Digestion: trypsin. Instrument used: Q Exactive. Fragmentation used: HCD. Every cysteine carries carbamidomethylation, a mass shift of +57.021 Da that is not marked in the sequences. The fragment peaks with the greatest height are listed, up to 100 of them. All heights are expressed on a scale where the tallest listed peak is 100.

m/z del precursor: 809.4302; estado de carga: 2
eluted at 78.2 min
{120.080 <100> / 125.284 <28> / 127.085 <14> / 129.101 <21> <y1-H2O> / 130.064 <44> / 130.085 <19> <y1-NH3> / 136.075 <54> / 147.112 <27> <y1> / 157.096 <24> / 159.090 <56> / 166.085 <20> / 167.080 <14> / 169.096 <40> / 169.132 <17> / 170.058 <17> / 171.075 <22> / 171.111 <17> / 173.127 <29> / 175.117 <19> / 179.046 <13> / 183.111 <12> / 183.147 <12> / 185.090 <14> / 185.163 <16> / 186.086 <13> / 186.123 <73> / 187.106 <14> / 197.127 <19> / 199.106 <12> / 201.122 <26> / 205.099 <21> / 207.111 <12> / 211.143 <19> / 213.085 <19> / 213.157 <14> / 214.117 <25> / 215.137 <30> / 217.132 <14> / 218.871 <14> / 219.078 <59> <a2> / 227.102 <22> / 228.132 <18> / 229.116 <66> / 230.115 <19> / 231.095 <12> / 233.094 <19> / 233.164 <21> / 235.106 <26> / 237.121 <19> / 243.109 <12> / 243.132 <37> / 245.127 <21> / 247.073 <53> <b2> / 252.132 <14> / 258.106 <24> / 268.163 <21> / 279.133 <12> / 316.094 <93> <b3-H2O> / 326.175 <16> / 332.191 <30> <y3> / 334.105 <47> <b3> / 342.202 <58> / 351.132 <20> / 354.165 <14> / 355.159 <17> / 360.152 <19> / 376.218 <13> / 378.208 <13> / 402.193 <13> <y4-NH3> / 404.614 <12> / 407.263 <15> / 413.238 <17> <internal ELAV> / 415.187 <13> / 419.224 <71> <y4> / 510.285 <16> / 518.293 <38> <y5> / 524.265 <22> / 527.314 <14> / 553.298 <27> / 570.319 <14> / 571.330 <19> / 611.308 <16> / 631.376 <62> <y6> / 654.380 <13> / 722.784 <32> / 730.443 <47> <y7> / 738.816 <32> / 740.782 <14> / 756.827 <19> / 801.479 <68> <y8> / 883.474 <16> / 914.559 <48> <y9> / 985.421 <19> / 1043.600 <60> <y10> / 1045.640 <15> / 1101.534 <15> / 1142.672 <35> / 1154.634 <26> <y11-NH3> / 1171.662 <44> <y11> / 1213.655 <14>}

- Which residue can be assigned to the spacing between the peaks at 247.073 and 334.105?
  Measured gap 87.032 versus residue mass 87.032: a match to serine (S).

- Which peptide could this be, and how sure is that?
  DMSIQELAVLVSGQK
ID confidence: firm, 99%
Also possible: none

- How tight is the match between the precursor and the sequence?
  The expected m/z is 809.4295, making the error +0.9 ppm.

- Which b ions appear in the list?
  b2 and b3.

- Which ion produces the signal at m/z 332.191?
  That peak, m/z 332.191, is y3: the last 3 residues (GQK), charge 1+.

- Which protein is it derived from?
  Periplakin (PPL, O60437), residues 1742 to 1756.